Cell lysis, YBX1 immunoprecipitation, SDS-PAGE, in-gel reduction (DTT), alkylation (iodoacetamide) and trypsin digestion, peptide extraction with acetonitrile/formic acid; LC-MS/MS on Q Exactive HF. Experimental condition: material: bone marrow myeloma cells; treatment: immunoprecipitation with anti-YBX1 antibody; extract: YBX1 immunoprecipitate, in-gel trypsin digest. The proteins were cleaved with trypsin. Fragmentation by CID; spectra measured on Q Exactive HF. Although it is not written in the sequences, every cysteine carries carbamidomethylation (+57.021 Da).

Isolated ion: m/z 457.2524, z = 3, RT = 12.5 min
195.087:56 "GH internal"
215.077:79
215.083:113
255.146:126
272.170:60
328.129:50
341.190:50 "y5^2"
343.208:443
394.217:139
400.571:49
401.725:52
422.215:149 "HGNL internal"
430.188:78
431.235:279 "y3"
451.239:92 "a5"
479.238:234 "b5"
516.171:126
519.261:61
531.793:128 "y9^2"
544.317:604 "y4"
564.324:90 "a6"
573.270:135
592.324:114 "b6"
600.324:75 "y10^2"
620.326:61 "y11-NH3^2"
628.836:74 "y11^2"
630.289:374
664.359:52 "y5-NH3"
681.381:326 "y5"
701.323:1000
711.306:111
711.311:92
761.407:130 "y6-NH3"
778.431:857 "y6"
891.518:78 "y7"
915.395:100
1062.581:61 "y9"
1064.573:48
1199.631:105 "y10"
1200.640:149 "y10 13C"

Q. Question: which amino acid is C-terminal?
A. Arginine (R)

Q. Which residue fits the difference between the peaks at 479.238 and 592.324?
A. Gap 113.086: leucine or isoleucine (L/I), residue mass 113.084.

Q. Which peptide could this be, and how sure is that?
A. IGHGNLPHLQQR
Match confidence: almost certain
Lower-ranked matches: none